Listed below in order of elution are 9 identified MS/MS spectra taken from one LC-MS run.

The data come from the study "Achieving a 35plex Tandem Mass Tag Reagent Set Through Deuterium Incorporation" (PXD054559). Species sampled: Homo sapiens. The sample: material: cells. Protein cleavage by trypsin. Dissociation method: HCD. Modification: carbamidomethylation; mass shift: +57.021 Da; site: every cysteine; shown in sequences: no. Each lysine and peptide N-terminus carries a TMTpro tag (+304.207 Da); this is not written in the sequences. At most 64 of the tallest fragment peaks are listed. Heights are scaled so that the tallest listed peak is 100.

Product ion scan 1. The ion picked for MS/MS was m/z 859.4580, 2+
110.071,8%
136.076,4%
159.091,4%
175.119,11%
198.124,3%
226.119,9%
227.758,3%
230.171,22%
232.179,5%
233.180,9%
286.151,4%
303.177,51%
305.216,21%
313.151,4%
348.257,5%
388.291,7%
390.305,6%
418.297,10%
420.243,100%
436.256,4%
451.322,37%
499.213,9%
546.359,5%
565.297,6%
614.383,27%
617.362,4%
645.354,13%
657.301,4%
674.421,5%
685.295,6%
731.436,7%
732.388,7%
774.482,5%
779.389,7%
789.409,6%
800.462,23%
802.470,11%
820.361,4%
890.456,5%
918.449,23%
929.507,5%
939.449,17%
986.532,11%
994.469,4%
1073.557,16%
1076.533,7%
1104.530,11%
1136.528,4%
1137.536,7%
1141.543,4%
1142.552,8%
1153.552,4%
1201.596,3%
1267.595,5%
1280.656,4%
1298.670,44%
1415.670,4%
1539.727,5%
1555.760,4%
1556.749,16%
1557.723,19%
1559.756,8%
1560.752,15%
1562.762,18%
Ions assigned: 420.24 is b1, 1298.67 is y8, 451.32 is y1, 614.38 is y2, 918.45 is b6, 800.46 is y3, 305.22 is tag ion, 1073.56 is y6, 645.35 is b3, 986.53 is y5, 1104.53 is b7, 226.12 is int PQ, 499.21 is int PQSGE, 732.39 is b4, 1076.53 is a7, 685.30 is int PQSGEW, 789.41 is b5, 1267.60 is b8, 890.46 is a6, 929.51 is y4, 136.08 is imm(Y), 617.36 is a3, 159.09 is imm(W), 313.15 is int PQS, 1280.66 is y8-H2O, 198.12 is int PQ-CO
Top candidate: DPQSGEWYK
Reliability: near certain
Share of listed intensity explained: 55% | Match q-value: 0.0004

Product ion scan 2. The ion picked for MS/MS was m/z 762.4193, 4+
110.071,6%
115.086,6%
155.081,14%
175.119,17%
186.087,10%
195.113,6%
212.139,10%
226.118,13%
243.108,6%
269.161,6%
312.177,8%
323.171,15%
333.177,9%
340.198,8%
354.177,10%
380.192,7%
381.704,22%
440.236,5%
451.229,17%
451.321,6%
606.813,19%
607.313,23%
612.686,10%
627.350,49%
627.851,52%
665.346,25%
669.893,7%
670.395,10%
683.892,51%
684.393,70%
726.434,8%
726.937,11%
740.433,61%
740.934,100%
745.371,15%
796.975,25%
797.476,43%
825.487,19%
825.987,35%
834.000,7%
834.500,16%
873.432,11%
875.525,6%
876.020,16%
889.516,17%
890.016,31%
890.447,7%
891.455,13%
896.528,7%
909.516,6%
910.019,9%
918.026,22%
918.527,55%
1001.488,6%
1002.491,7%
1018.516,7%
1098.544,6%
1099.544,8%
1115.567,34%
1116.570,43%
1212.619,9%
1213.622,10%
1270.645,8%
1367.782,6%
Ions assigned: 740.93 is b12++ isotope, 684.39 is b11++ isotope, 740.43 is b12++, 627.85 is b10++ isotope, 683.89 is b11++, 627.35 is b10++, 797.48 is b13++ isotope, 1116.57 is y9 isotope, 825.99 is b14++ isotope, 1115.57 is y9, 890.02 is b15++ isotope, 796.98 is b13++, 665.35 is y5, 607.31 is y10++ isotope, 381.70 is y6++, 918.03 is b16++, 825.49 is b14++, 606.81 is y10++, 175.12 is y1, 451.23 is int PPQQ, 889.52 is b15++, 323.17 is int PPQ, 745.37 is y6-NH3, 873.43 is y7-NH3, 354.18 is int PQQ, 1213.62 is y10 isotope, 333.18 is y5++, 910.02 is b16-NH3++ isotope, 1212.62 is y10, 312.18 is y2, 1099.54 is y9-NH3 isotope, 1018.52 is y8, 1002.49 is y8-NH3 isotope, 380.19 is int QGPP, 1098.54 is y9-NH3, 243.11 is int GQG, 1001.49 is y8-NH3, 110.07 is imm(H), 909.52 is b16-NH3++, 440.24 is y3
Top candidate: GALRPGNGPEILLGQGPPQQPPQQHR
Reliability: near certain
Share of listed intensity explained: 78% | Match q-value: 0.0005

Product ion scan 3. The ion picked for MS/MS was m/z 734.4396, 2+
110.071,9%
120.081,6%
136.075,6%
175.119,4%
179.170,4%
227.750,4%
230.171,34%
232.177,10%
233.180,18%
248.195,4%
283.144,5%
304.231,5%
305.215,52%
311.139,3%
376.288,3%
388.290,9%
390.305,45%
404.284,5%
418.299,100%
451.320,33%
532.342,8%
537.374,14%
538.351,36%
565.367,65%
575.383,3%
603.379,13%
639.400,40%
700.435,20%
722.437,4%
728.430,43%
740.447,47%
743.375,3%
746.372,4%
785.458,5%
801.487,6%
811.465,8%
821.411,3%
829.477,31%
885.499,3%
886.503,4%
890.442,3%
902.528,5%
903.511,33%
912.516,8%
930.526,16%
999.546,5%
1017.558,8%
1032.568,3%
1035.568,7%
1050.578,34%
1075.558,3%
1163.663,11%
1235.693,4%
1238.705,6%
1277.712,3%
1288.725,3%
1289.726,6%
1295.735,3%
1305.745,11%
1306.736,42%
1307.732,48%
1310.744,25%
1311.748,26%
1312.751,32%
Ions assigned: 418.30 is b1, 565.37 is b2, 305.22 is tag ion, 740.45 is y4, 390.31 is a1, 728.43 is b3, 639.40 is y3, 538.35 is y2, 1050.58 is y6, 451.32 is y1, 903.51 is y5, 829.48 is b4, 700.44 is a3, 930.53 is b5, 537.37 is a2, 811.47 is b4-H2O, 1017.56 is b6, 912.52 is b5-H2O, 136.08 is imm(Y), 120.08 is imm(F), 801.49 is a4, 283.14 is int FY-CO, 902.53 is a5, 999.55 is b6-H2O, 722.44 is y4-H2O, 1032.57 is y6-H2O, 311.14 is int FY, 885.50 is y5-H2O
Top candidate: LFYTTSK
Reliability: near certain
Share of listed intensity explained: 64% | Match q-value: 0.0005

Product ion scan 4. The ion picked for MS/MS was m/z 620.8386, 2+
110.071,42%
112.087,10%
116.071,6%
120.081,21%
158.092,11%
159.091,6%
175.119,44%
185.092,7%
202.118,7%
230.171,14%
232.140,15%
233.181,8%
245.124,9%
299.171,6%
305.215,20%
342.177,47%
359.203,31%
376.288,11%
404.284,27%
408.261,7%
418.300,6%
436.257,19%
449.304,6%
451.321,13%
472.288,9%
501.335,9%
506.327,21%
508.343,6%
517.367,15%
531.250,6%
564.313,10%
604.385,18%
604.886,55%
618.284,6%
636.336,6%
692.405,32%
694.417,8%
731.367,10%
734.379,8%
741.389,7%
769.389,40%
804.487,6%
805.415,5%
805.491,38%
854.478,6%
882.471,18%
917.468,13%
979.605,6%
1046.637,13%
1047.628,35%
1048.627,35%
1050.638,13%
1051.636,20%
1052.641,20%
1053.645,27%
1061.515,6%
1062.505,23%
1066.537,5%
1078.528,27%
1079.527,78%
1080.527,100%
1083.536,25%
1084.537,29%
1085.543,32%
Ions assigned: 342.18 is y3-NH3, 175.12 is y1, 769.39 is b4, 359.20 is y3, 120.08 is imm(F), 305.22 is tag ion, 436.26 is b1, 882.47 is b5, 158.09 is y1-NH3, 112.09 is imm(R-NH3), 472.29 is y4, 245.12 is y2-NH3, 734.38 is y6, 741.39 is a4, 408.26 is a1, 854.48 is a5, 805.42 is y7, 1066.54 is b7
Top candidate: MADFLPSR
Reliability: very likely
Share of listed intensity explained: 25% | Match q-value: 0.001

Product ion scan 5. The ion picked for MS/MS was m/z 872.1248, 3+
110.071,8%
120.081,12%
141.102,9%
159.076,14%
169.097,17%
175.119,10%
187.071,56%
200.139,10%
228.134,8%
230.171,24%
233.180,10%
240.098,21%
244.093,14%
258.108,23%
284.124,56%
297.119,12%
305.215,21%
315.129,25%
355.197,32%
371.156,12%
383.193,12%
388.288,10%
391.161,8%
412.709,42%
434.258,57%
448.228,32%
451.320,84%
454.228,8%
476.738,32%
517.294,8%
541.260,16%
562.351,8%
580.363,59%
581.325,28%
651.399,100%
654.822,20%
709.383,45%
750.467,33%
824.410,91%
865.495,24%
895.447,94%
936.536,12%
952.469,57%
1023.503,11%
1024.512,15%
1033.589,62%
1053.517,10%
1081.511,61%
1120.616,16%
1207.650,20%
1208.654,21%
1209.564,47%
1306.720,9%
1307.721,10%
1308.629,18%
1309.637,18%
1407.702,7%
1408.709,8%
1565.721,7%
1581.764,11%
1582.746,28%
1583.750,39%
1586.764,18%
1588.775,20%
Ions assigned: 651.40 is y3, 895.45 is b5, 824.41 is b4, 451.32 is y1, 1033.59 is y7, 1081.51 is b7, 580.36 is y2, 952.47 is b6, 434.26 is b1, 284.12 is int PAD, 187.07 is int DA, 1209.56 is b8, 709.38 is b3, 750.47 is y4, 581.33 is b2, 315.13 is int QDA, 865.50 is y5, 258.11 is int EQ, 1208.65 is y9 isotope, 305.22 is tag ion, 240.10 is int EQ-H2O, 1207.65 is y9, 1309.64 is b9 isotope, 1308.63 is b9, 169.10 is int PA, 1120.62 is y8, 244.09 is int QD, 159.08 is int DA-CO, 936.54 is y6, 371.16 is int SPAD, 120.08 is imm(F), 383.19 is int PADV, 1581.76 is b12, 1307.72 is y10 isotope, 200.14 is int QV-CO, 1053.52 is a7, 141.10 is int PA-CO, 1306.72 is y10, 1408.71 is b10 isotope, 228.13 is int QV, 391.16 is int FQD, 454.23 is int PADVA, 517.29 is y7++, 562.35 is y2-H2O, 1407.70 is b10
Top candidate: EFQDAGEQVVSSPADVAEK
Reliability: near certain
Share of listed intensity explained: 78% | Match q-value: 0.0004

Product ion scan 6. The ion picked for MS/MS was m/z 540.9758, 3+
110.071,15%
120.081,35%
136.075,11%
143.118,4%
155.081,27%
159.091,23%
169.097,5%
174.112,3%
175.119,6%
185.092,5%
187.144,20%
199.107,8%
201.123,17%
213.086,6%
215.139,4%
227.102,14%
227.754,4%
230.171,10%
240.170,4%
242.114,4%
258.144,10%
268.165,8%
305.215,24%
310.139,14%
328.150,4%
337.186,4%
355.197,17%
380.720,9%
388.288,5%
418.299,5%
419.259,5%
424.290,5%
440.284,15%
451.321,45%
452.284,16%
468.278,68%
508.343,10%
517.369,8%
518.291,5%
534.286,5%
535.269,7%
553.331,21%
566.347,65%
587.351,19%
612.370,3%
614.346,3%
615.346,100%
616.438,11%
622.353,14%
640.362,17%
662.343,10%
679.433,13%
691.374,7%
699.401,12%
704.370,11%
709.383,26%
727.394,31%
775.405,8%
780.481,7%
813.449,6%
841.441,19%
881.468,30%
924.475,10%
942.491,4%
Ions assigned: 615.35 is b2, 468.28 is b1, 566.35 is y2, 451.32 is y1, 120.08 is imm(F), 305.22 is tag ion, 187.14 is int TL-CO, 841.44 is b4, 587.35 is a2, 440.28 is a1, 310.14 is int PET-H2O, 227.10 is int PE, 679.43 is y3, 136.08 is imm(Y), 924.48 is b5-H2O, 199.11 is int PE-CO, 780.48 is y4, 813.45 is a4, 328.15 is int PET, 215.14 is int TL, 942.49 is b5
Top candidate: YFPETLDK
Reliability: near certain
Share of listed intensity explained: 53% | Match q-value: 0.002

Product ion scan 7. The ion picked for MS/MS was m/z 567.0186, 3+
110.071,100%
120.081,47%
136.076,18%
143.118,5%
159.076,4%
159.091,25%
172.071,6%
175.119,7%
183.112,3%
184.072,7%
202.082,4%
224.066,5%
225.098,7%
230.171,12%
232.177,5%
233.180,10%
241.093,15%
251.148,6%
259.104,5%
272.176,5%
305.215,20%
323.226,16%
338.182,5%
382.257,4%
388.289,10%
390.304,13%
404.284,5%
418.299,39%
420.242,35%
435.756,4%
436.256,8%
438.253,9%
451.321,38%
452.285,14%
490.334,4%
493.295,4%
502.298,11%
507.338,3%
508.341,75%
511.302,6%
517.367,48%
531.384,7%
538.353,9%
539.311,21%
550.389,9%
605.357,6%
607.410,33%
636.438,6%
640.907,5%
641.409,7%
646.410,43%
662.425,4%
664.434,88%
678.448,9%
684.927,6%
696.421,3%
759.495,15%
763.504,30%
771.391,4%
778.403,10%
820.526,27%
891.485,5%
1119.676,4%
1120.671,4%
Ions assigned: 664.43 is b3, 508.34 is y2, 517.37 is b2, 120.08 is imm(F), 418.30 is b1, 451.32 is y1, 607.41 is y3, 763.50 is b4, 820.53 is b5, 305.22 is tag ion, 241.09 is int GNS-H2O, 390.30 is a1, 678.45 is y4, 184.07 is int NS-H2O, 636.44 is a3, 172.07 is int GN, 259.10 is int GNS, 490.33 is y2-H2O, 202.08 is int NS, 159.08 is int SA
Top candidate: IVFVGNSAVGK
Reliability: near certain
Share of listed intensity explained: 51% | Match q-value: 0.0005

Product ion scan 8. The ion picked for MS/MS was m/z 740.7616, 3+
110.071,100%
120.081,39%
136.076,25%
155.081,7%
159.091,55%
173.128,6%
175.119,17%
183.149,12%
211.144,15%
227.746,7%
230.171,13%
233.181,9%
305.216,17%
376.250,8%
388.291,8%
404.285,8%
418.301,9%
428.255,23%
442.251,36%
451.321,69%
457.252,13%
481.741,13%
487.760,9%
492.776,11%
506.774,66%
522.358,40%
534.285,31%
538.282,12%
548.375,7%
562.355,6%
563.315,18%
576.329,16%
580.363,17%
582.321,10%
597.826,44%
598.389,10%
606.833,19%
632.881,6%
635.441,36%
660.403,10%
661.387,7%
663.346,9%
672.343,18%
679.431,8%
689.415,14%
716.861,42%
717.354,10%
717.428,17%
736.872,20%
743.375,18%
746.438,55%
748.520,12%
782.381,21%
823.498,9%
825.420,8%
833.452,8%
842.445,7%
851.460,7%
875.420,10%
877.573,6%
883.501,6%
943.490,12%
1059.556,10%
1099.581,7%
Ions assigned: 110.07 is imm(H), 451.32 is y1, 506.77 is b7++, 746.44 is b5, 597.83 is b9-H2O++, 522.36 is y2, 635.44 is y3, 442.25 is b6++, 736.87 is b11++, 606.83 is b9++, 563.32 is b8++, 305.22 is tag ion, 576.33 is b3, 689.42 is b4, 748.52 is y4, 663.35 is b10-H2O++, 376.25 is b1, 877.57 is y5, 883.50 is b6
Top candidate: AAELGHELSMEILAK
Reliability: very likely
Share of listed intensity explained: 49% | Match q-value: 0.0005

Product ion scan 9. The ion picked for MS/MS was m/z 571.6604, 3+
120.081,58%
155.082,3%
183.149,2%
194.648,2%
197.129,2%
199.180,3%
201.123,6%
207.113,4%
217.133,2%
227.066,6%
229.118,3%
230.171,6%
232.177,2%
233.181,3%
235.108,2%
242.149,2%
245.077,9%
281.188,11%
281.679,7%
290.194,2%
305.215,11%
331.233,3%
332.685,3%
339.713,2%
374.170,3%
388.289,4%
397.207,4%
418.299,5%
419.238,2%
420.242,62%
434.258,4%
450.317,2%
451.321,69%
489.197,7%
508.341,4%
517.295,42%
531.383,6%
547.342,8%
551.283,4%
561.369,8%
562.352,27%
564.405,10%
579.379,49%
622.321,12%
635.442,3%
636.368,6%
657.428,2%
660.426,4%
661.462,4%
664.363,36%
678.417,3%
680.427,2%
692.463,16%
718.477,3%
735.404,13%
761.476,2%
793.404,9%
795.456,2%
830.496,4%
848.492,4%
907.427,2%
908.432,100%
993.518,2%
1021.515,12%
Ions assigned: 908.43 is b5, 451.32 is y1, 420.24 is b1, 120.08 is imm(F), 579.38 is y2, 517.30 is b2, 664.36 is b3, 562.35 is y2-NH3, 692.46 is y3, 1021.52 is b6, 305.22 is tag ion, 245.08 is int ED, 793.40 is b4, 561.37 is y2-H2O, 281.68 is y2-NH3++, 489.20 is int PFED, 636.37 is a3, 227.07 is int ED-H2O, 201.12 is int DL-CO, 229.12 is int DL, 374.17 is int PFE, 242.15 is int LQ, 993.52 is a6, 290.19 is y2++
Top candidate: DPFEDLLQK
Reliability: near certain
Share of listed intensity explained: 77% | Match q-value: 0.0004